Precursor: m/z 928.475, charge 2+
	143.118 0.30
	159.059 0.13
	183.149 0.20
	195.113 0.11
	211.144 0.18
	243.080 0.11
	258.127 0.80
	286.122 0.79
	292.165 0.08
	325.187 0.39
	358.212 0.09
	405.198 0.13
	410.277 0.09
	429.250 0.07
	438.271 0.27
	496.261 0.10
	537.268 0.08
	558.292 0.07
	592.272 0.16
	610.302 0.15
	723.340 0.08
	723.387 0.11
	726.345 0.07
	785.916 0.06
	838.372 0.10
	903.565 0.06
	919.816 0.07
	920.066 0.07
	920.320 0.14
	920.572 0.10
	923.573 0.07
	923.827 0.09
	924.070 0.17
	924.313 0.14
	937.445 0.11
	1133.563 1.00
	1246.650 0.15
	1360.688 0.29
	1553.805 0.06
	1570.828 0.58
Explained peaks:
ion	m/z
y4	537.268
y5	723.340
y6	838.372
y7	937.445
y9	1133.563
y10	1246.650
y11	1360.688
y13	1570.828
y13^2	785.916
b2	286.122
b4	496.261
b5	610.302
b6	723.387
y13-NH3	1553.805
a2	258.127
internal PI-CO	183.149
internal PI	211.144
internal PIN	325.187
internal PINL	438.271
internal PVVDWE	726.345
Candidate: (+26)-VC(cam)PINLPVVDWEFNK, 85%; alternatively another sequence or form, 15%
Bonds covered: 8 of 14; Organism: Synechocystis sp.; Precursor neutral mass: 1854.935 Da; Residues whose order the peaks leave open: V1-C2, P3-I4, P7-V8, E12-K15

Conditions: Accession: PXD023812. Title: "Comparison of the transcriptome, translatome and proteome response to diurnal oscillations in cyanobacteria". Organism of origin: Synechocystis sp. PCC 6803 substr. GT-I. Protein cleavage by trypsin. Setup: Q Exactive HF, HCD.